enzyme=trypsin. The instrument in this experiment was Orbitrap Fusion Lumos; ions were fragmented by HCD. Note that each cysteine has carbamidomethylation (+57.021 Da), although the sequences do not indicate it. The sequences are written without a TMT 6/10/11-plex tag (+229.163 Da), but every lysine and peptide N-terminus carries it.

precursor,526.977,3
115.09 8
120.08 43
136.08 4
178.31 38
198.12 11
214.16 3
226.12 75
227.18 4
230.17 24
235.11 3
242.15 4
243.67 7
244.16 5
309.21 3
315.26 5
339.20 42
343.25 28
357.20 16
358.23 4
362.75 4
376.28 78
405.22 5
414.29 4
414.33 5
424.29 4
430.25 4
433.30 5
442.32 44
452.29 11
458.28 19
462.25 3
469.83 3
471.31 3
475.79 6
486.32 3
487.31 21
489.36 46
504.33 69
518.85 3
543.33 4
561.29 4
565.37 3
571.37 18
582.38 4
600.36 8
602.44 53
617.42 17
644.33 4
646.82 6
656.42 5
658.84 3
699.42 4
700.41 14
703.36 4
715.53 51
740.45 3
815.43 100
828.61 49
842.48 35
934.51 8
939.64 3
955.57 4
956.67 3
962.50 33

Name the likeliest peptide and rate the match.
LDIEDFLQK
Probability correct: 0.99
Lower-ranked matches: nothing close

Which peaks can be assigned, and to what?
* 120.08 = imm F
* 214.16 = internal-LQ-CO
* 230.17 = tag ion
* 242.15 = internal-LQ
* 244.16 = y2-NH3++
* 309.21 = y3++
* 315.26 = a1
* 343.25 = b1
* 376.28 = y1
* 458.28 = b2
* 486.32 = y2-H2O
* 487.31 = y2-NH3
* 504.33 = y2
* 571.37 = b3
* 617.42 = y3
* 700.41 = b4
* 815.43 = b5
* 934.51 = a6
* 962.50 = b6

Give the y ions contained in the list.
y1, y2 and y3.

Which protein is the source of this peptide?
GTPase ERA-like, chloroplastic (At5g66470, Q8VZ74), residues 386 to 394; number of other genes with the same peptide: 3.